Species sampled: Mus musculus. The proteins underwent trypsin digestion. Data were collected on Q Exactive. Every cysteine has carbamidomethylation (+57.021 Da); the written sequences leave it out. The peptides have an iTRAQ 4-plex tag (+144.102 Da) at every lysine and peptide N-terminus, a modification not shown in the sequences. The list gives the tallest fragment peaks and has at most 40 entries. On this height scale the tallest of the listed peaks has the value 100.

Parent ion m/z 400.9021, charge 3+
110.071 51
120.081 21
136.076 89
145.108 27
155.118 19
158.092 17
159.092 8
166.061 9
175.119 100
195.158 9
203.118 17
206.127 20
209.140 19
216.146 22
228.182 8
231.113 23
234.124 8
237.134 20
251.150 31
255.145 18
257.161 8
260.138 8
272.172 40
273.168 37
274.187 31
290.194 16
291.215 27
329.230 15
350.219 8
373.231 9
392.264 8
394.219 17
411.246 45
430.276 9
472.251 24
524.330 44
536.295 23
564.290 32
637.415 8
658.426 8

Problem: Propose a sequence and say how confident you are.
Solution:
- QQYILHVR 0.99

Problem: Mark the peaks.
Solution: imm H (110.071), imm Y (136.076), whole tag (145.108), y1-NH3 (158.092), y1 (175.119), y3^2 (206.127), internal HV-CO (209.140), internal HV (237.134), internal LH (251.150), y2-NH3 (257.161), b1 (273.168), y2 (274.187), internal LHV (350.219), a2 (373.231), y3-NH3 (394.219), y3 (411.246), y4 (524.330), a3 (536.295), b3 (564.290), y5 (637.415)